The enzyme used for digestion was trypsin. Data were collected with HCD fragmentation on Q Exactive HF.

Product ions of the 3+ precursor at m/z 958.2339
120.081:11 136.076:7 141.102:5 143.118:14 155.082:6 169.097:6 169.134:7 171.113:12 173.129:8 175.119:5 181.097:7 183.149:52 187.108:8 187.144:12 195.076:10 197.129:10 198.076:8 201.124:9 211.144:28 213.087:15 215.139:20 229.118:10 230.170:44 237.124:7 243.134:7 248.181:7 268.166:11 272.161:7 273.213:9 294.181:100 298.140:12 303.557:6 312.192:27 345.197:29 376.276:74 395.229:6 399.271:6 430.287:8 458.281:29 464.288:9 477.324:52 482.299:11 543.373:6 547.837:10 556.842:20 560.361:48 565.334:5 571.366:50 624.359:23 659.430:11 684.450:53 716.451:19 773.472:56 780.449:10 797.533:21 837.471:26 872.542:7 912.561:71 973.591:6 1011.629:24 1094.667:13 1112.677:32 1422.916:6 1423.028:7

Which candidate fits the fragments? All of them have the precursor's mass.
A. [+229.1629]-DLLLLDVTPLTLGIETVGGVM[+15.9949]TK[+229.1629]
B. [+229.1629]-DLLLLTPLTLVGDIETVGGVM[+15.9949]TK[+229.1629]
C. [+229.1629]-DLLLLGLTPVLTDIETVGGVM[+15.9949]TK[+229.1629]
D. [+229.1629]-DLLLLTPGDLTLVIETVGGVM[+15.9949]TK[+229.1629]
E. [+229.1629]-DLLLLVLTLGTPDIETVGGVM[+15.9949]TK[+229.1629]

It's A: [+229.1629]-DLLLLDVTPLTLGIETVGGVM[+15.9949]TK[+229.1629].

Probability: 0.99
Identified fragments: {"143.118": "internal LG-CO", "171.113": "internal LG", "173.129": "internal VT-CO", "183.149": "internal PL-CO", "187.144": "internal LT-CO", "197.129": "internal LT-H2O", "201.124": "internal VT", "211.144": "internal PL", "215.139": "internal LT", "229.118": "internal LD", "230.170": "tag ion", "243.134": "internal IE", "272.161": "internal TLG", "294.181": "internal TPL-H2O", "312.192": "internal TPL", "345.197": "b1", "376.276": "y1", "430.287": "a2", "458.281": "b2", "477.324": "y2", "482.299": "internal PLTLG", "543.373": "a3", "560.361": "y3-CH4SO", "571.366": "b3", "624.359": "y3", "659.430": "y4-CH4SO", "684.450": "b4", "716.451": "y5-CH4SO", "773.472": "y6-CH4SO", "780.449": "y5", "797.533": "b5", "837.471": "y6", "872.542": "y7-CH4SO", "912.561": "b6", "973.591": "y8-CH4SO", "1011.629": "b7", "1094.667": "b8-H2O", "1112.677": "b8"}